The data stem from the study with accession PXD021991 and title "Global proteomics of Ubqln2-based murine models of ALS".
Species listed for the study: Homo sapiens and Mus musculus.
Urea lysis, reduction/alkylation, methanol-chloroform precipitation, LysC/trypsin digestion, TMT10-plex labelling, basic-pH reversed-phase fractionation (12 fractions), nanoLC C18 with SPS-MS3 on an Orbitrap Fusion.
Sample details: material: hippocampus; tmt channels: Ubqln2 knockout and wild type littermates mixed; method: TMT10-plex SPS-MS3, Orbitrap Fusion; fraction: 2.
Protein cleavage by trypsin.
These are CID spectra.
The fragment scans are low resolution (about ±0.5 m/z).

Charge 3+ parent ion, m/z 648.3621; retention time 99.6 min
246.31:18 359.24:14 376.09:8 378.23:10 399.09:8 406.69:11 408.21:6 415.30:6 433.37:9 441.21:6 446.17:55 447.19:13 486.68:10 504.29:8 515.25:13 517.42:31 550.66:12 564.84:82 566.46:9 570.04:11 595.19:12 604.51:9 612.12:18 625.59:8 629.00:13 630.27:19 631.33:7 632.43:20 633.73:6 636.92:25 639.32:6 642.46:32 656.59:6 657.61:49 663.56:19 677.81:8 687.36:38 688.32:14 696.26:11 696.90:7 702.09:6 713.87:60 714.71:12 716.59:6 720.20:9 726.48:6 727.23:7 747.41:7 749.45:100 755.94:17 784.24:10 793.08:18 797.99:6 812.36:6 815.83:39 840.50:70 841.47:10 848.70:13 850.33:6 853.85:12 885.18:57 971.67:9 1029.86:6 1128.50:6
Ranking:
#1 (+229.16)-ALGVGGAGC(+57.02)GVQGLASLAR - 99%
Modifications: a TMT 6/10/11-plex tag on the N-terminus and carbamidomethylation on C9 | Chemical formula: C79[13C]4H144N25[15N]O25S | Calculated monoisotopic mass: 1942.0621 Da | Matched intensity: 68% | Backbone bonds with an ion: 12 of 18 | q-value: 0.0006 | Precursor neutral mass: 1942.064 Da | Residues the ladder does not order: A1-A7
Peak identities:
y2: 246.31
y3: 359.24
y4: 446.17
y5: 517.42
y8: 815.83
y8²⁺: 408.21
y10: 971.67
y11²⁺: 566.46
y12²⁺: 595.19
b8: 812.36
b10²⁺: 515.25
b11: 1128.50
b11²⁺: 564.84
b12²⁺: 629.00
b13²⁺: 657.61
b14²⁺: 713.87
b15²⁺: 749.45
b16²⁺: 793.08
b18²⁺: 885.18
b16-H2O²⁺: 784.24
b17-H2O²⁺: 840.50
y10²⁺ or b9²⁺: 486.68
y6 or y13²⁺: 630.27
y7 or y15²⁺: 687.36
parent-H2O³⁺: 642.46
y4+i: 447.19